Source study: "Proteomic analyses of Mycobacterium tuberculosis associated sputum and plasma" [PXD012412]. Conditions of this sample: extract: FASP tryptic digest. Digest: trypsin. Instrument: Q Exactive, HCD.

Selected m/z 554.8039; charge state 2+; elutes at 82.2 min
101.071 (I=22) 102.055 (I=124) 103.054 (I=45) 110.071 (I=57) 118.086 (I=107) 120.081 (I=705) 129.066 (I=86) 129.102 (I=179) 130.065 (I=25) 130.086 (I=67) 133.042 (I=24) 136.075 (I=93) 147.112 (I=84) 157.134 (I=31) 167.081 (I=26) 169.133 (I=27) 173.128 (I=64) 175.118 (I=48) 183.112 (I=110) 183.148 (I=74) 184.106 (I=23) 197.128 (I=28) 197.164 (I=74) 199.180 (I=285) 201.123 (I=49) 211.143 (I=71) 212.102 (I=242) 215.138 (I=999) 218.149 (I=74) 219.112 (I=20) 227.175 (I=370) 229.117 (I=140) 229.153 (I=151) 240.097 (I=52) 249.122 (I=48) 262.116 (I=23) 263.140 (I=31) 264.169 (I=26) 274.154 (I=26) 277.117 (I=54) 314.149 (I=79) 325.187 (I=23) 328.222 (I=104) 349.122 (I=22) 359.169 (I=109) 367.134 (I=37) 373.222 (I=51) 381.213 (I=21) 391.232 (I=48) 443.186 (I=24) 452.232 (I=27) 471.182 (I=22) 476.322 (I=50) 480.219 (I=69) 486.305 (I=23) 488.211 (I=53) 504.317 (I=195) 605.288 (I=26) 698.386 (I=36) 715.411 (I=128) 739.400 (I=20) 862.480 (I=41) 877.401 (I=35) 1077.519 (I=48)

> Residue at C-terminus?
The residue is valine (V).

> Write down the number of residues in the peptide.
Peptide length = 9 residues.

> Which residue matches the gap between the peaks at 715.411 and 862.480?
Taking the difference yields 147.069, in agreement with phenylalanine (F), residue mass 147.068.

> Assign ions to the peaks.
- 118.09: y1
- 605.29: y5
- 391.23: b3
- 504.32: b4
- 715.41: b6
- 862.48: b7
- 229.12: y2-H2O
- 274.15: b2-H2O
- 373.22: b3-H2O
- 486.31: b4-H2O
- 698.39: b6-NH3
- 264.17: a2
- 476.32: a4
- 325.19: internal-LPN
- 359.17: internal-PNF
- 488.21: internal-PNFE
- 102.06: imm. E
- 120.08: imm. F
- 136.08: imm. Y

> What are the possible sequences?
- KYVLPNFEV - 99%

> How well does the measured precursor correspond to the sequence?
Error in ppm: -2.9 (calculated m/z 554.8055).

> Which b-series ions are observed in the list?
b3, b4, b6 and b7.